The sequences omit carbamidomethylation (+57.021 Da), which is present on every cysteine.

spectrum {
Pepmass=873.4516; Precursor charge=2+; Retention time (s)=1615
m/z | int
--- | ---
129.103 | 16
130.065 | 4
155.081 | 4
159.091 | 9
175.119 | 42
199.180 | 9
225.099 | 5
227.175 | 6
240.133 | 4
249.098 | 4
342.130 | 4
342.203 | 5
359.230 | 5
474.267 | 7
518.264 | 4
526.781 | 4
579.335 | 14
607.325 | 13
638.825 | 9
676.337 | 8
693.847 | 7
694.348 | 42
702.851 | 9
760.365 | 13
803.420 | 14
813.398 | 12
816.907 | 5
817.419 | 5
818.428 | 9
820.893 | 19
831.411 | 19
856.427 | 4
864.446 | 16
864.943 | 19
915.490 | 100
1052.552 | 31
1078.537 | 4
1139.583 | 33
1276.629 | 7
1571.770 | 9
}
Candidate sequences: {"LLDQHSHPSGSIAIDR": "99%"}
Modifications: none | Formula: C74H120N24O25 | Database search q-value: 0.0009 | Observed mass: 1744.889 Da | Residues the ladder does not order: S9-I12, A13-D15
Matched peaks:
m/z 175.12: y1
m/z 474.27: y4
m/z 818.43: y8
m/z 915.49: y9
m/z 1052.55: y10
m/z 526.78: y10++
m/z 1139.58: y11
m/z 1276.63: y12
m/z 638.83: y12++
m/z 702.85: y13++
m/z 760.37: y14++
m/z 816.91: y15++
m/z 227.18: b2
m/z 342.20: b3
m/z 607.33: b5
m/z 694.35: b6
m/z 831.41: b7
m/z 1571.77: b15
m/z 518.26: y10-NH3++
m/z 693.85: y13-H2O++
m/z 676.34: b6-H2O
m/z 813.40: b7-H2O
m/z 199.18: a2
m/z 803.42: a7
m/z 864.45: prec-H2O++
m/z 864.94: prec-NH3++
m/z 225.10: internal-HS

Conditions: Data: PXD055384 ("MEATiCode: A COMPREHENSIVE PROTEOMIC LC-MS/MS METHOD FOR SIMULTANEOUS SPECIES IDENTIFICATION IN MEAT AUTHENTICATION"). Protease used: trypsin. The instrument was Q Exactive, and the fragmentation method was HCD.